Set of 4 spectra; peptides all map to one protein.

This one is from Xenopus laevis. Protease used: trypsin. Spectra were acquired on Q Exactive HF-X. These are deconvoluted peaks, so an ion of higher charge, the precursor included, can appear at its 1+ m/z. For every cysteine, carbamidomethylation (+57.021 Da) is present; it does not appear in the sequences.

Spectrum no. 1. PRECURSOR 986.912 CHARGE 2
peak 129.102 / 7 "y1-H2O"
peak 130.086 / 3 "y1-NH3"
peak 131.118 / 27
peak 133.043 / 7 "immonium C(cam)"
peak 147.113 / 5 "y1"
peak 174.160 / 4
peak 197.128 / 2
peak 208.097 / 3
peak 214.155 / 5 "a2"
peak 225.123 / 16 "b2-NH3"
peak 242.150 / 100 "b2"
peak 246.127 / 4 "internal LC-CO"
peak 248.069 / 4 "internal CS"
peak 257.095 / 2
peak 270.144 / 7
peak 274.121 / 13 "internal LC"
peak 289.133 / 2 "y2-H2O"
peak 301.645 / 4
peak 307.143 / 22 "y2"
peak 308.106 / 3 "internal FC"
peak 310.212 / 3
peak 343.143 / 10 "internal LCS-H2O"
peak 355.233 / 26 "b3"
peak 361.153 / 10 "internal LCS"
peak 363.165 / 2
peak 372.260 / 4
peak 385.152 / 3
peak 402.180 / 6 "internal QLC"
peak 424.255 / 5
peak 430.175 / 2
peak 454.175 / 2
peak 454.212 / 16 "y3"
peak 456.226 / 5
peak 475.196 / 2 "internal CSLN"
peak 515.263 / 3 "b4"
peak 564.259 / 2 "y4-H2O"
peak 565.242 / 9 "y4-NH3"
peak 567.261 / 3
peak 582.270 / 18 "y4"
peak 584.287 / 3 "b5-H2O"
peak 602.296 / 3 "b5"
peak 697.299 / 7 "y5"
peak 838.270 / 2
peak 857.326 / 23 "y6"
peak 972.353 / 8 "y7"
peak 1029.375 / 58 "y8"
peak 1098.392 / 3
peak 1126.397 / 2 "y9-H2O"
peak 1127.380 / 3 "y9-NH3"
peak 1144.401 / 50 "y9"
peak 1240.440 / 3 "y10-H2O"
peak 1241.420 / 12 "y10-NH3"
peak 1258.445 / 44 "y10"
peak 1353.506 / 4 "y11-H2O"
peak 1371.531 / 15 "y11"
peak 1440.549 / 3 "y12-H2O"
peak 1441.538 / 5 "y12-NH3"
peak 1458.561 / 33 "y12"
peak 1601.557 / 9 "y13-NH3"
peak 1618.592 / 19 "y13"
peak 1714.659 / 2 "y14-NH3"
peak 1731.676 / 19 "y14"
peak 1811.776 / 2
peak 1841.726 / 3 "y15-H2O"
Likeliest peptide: LQLCSLNN[Deamidated]GDCDQFCK (99%)

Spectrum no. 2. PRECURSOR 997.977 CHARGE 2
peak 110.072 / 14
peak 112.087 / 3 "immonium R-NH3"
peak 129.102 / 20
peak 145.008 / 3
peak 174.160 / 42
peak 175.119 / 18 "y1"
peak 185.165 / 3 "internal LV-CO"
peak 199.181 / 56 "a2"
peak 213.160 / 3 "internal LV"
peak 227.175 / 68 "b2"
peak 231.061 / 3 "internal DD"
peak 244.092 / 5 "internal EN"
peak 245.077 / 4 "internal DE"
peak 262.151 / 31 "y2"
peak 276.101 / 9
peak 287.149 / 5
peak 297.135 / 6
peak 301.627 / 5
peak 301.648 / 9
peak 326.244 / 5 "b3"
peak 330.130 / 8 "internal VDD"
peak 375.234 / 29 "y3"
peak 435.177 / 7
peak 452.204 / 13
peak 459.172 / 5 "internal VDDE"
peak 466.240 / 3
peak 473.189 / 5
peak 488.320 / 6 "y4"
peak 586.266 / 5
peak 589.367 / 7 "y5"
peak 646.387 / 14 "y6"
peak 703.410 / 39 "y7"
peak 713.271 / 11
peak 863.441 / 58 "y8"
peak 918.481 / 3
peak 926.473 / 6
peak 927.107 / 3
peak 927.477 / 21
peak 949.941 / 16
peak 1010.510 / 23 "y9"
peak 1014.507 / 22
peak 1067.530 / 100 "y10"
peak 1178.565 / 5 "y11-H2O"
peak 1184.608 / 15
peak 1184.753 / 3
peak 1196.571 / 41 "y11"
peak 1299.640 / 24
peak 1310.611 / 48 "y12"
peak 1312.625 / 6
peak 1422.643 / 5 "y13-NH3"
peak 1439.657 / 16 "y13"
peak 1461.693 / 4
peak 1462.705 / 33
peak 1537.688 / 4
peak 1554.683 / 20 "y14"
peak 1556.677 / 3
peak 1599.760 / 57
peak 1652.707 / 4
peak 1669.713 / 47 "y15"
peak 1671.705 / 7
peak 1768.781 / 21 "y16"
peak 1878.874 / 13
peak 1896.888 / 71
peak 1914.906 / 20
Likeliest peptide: LLVDDENEGFCGGTILSR (99%)

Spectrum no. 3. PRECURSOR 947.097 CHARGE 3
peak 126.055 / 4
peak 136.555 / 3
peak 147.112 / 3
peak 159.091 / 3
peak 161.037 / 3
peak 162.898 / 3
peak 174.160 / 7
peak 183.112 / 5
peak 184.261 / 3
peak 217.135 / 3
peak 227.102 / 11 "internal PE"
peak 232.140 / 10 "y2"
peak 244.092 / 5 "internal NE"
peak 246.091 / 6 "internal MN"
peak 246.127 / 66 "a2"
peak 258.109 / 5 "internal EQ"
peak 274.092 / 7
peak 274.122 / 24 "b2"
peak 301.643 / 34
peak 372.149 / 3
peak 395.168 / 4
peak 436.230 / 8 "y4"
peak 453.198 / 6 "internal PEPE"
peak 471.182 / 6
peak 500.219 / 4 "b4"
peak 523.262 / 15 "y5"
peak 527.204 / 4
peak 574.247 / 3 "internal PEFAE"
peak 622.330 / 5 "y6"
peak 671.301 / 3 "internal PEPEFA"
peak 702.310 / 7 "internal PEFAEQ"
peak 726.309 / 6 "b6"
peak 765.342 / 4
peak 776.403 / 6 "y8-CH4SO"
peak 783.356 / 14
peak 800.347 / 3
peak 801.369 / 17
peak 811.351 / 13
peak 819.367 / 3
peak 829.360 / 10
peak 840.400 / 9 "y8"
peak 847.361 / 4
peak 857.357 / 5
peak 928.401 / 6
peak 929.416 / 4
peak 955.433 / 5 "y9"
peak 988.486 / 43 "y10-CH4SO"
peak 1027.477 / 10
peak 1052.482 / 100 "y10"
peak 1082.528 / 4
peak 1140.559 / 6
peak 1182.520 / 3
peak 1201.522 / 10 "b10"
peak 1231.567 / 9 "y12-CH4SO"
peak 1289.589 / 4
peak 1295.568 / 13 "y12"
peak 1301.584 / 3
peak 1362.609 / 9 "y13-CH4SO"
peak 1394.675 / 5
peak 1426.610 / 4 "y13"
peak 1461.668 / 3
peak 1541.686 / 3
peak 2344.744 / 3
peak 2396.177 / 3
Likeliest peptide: CIPEPEFAEQVLMNEPDAM[Oxidation]VSGFGR (99%)

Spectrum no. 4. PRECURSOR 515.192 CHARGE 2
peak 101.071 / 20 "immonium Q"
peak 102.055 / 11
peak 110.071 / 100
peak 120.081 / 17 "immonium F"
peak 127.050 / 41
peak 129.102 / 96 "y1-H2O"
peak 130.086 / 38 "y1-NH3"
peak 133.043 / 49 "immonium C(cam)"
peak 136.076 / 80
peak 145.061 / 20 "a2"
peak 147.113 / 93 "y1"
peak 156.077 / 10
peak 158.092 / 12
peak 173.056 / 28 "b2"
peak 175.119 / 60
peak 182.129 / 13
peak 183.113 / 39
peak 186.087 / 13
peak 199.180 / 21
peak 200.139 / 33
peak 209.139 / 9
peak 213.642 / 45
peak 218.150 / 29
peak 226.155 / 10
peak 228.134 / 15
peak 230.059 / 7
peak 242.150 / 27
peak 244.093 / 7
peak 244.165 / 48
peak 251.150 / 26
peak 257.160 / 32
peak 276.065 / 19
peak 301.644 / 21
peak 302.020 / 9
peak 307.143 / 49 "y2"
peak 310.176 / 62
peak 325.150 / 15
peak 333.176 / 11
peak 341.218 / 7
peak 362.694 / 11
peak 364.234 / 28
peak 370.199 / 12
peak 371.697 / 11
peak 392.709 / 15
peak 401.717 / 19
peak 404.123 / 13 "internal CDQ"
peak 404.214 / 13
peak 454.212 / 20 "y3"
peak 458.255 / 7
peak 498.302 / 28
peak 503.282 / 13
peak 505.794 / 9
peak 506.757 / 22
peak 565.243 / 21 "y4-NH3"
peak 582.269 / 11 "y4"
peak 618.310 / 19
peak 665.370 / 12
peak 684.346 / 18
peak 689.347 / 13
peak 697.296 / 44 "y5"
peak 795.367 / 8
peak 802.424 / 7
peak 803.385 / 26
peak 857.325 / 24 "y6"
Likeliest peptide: GDCDQFCK (99%)

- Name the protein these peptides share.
  coagulation factor Xa (f10.L, Q6PAG2).

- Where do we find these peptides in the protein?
  LQLCSLNNGDCDQFCK (125-140), GDCDQFCK (133-140), LLVDDENEGFCGGTILSR (244-261), CIPEPEFAEQVLMNEPDAMVSGFGR (333-357).

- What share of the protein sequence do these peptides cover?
  59 out of 462 residues (13%).